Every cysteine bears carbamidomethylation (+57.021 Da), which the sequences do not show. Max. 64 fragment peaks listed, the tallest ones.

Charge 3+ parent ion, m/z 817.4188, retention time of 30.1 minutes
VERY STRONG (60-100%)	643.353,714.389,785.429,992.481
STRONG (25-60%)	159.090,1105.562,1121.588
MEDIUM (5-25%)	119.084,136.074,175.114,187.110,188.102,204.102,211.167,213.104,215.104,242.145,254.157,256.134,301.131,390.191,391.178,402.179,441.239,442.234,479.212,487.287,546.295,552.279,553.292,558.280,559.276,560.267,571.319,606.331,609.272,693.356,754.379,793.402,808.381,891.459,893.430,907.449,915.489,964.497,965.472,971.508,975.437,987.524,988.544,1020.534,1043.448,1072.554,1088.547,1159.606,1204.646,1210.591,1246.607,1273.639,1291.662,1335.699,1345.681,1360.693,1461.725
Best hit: DVVGAQHDAVIVSSTWAAPGTGGVR (firm, 99%)
Molecular formula: C106H168N32O35
Precursor mass error: -0.2 ppm
Intensity explained: 64%
Bonds covered: 12 of 24
Organism: Cicer arietinum
Observed mass: 2449.235 Da
Interpreted peaks: immonium W 159.090; a2+ 187.110; b2+ 215.104; b5+ 442.234; y6+ 546.295; b6-H2O+ 552.279; b11++ 553.292; y7+ 643.353; y8+ 714.389; y9+ 785.429; y10+ 971.508; b10-NH3+ 975.437; b10+ 992.481; y11+ 1072.554; b11-NH3+ 1088.547; b11+ 1105.562; y12+ 1159.606; b12+ 1204.646; y13+ 1246.607; b13-H2O+ 1273.639; b13+ 1291.662; y14+ 1345.681; b14-H2O+ 1360.693; b15-H2O+ 1461.725

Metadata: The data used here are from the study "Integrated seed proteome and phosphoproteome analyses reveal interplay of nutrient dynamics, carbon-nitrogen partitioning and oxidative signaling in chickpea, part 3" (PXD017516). Sample source (organism): Cicer arietinum. Peptides were generated by digestion with trypsin. The experiment used TripleTOF 6600 as its mass spectrometer.